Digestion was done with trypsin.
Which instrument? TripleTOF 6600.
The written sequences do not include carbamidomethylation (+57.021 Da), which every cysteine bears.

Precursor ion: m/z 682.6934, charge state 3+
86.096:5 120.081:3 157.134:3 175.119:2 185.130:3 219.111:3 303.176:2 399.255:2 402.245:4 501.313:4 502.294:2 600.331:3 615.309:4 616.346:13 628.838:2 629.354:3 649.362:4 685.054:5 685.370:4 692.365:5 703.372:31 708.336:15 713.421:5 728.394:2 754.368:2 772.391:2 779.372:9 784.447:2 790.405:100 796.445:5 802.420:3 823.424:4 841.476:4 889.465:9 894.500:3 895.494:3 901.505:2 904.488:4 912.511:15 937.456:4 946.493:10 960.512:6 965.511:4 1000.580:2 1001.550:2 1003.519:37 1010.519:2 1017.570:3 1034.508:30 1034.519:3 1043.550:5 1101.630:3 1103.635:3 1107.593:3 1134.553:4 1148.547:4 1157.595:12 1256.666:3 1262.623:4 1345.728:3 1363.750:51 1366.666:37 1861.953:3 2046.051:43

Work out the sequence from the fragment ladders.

Converting the precursor at m/z 682.6934 (3+) to neutral mass gives 2045.058 Da.

y series, read from the C-terminus, beginning at water plus a proton (19.018):
y1 175.119: +156.101 = R
y2 303.176: +128.057 = Q
y3 402.245: +99.069 = V
y4 501.313: +99.068 = V
y5 616.346: +115.033 = D
y6 703.372: +87.026 = S
y7 790.405: +87.033 = S
y8 889.465: +99.060 = V
y9 946.493: +57.028 = G
y10 1003.519: +57.026 = G
y11 1134.553: +131.034 = M
y? 1262.623: +128.070 = tentatively Q, or A + G, order unknown
y? 1861.953: +599.330 = a gap, not read here
Last y ion to MH+: 184.11 = tentatively A + L/I, order unknown

b-ion ladder, read starting at the N-terminus, from a single proton (1.007):
b2 185.130: +184.123 = tentatively A + L/I, order unknown
b4 399.255: +214.125 = tentatively L/I + T, order unknown
b6 600.331: +201.076 = tentatively N + S, order unknown
b7 713.421: +113.090 = L/I
b8 784.447: +71.026 = A
b9 841.476: +57.029 = G
b10 912.511: +71.035 = A
b11 1043.550: +131.039 = M
b? 1157.595: +114.045 = a mass that would fit N, or G + G
b? 1256.666: +99.071 = V

Sequence with mass gaps: [gap 184.123][gap 214.125][gap 201.076]LAGAMGGVSSDVVQR. I and L are not distinguished.

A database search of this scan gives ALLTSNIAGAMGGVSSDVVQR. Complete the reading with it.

184.123: AL, 184.121 by calculation
214.125: LT, 214.132 by calculation
201.076: SN, 201.075 by calculation
Calculated mass 2045.058 Da; observed 2045.058 Da.

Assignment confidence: 0.99
Annotation: 86.096 = immonium L/I, 157.134 = a2, 175.119 = y1, 185.130 = b2, 303.176 = y2, 399.255 = b4, 402.245 = y3, 501.313 = y4, 600.331 = b6, 616.346 = y5, 685.370 = y6-H2O, 703.372 = y6, 713.421 = b7, 772.391 = y7-H2O, 784.447 = b8, 790.405 = y7, 841.476 = b9, 889.465 = y8, 894.500 = b10-H2O, 895.494 = b10-NH3, 912.511 = b10, 946.493 = y9, 1003.519 = y10, 1043.550 = b11, 1134.553 = y11, 1157.595 = b13, 1256.666 = b14, 1262.623 = y13, 1861.953 = y19, 2046.051 = prec